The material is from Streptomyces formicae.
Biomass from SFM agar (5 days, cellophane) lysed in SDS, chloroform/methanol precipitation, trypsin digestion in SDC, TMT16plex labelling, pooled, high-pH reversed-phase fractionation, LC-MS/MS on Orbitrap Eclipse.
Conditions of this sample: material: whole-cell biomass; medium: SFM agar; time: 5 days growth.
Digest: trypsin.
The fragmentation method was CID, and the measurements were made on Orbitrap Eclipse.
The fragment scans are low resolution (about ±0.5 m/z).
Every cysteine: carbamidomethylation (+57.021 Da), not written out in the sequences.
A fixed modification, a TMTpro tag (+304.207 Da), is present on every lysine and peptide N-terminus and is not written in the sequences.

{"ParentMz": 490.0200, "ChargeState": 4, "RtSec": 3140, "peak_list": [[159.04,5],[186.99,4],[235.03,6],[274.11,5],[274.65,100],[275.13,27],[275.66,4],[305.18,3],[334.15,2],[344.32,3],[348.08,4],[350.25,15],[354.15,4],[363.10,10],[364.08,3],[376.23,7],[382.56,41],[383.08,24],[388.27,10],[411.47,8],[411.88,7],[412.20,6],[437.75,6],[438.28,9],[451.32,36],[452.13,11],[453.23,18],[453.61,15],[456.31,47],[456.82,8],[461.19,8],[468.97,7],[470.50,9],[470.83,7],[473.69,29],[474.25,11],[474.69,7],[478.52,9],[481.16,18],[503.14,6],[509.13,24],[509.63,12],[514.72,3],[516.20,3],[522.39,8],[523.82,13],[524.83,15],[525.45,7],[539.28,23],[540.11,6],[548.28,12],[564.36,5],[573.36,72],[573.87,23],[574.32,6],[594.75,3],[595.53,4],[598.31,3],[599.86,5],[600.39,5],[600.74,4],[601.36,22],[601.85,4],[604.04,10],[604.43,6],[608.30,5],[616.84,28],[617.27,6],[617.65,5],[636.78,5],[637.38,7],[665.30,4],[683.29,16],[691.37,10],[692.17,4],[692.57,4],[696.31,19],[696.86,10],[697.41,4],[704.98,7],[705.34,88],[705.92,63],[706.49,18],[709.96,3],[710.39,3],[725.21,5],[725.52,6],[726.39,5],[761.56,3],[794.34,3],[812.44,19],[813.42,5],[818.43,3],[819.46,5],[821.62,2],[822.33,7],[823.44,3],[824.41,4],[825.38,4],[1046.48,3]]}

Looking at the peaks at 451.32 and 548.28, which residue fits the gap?
For a gap of 96.96, the match is proline (P), with residue mass 97.05.

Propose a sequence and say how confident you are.
AYWSPHPEHPK
Match confidence: 0.99

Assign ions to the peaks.
159.04  imm W
274.65  y2++
350.25  y6+++
376.23  b1+
382.56  y7+++
451.32  y1+
452.13  y1+ iso1
456.31  y5++
473.69  y9+++
523.82  b6++
524.83  y6++
539.28  b2+
540.11  b2+ iso1
548.28  y2+
573.36  y7++
616.84  y8++
696.31  b9-H2O++
705.34  b9++
709.96  y9++
725.52  b3+
812.44  b4+
813.42  b4+ iso1
1046.48  b6+